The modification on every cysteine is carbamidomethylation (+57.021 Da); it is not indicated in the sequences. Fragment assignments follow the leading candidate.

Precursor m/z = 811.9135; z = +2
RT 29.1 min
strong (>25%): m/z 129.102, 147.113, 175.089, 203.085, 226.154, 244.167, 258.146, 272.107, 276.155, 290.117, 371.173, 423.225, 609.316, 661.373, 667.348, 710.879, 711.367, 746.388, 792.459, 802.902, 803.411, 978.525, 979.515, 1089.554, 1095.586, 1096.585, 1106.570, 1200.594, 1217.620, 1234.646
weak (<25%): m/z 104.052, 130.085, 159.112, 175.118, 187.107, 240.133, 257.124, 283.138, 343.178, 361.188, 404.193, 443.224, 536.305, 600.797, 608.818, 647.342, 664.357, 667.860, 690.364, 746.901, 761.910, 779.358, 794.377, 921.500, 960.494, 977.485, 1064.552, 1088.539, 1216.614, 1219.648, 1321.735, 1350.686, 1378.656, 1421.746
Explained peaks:
mz,ion
147.113,y1 +K
276.155,y2 +E
423.225,y3 +F
536.305,y4 +L
664.357,y5 +Q
792.459,y6 +K
921.500,y7 +E
978.525,y8 +G
1106.570,y9 +Q
1234.646,y10 +Q
667.348,y11++ +V
710.879,y12++ +S
746.388,y13++ +A
203.085,b2 +MA
290.117,b3 +S
1200.594,b11
600.797,b11++
129.102,y1-H2O
130.085,y1-NH3
258.146,y2-H2O
647.342,y5-NH3
1089.554,y9-NH3
1216.614,y10-H2O
1217.620,y10-NH3
608.818,y10-H2O++
609.316,y10-NH3++
272.107,b3-H2O
371.173,b4-H2O
175.089,a2
802.902,parent-H2O++
803.411,parent-NH3++
159.112,int. SV-CO
187.107,int. SV
257.124,int. QQ
443.224,int. SVQQ
104.052,imm(M)
Proposed sequence: MASVQQGEKQLFEK (very high)
Calculated monoisotopic mass: 1621.8134 Da; Share of listed intensity explained: 69%; Backbone bonds with an ion: 13 of 13; Stretches of unproven order: none

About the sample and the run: Experimental condition: run type: standard. Precursors were fragmented using HCD. Source: synthetic peptides.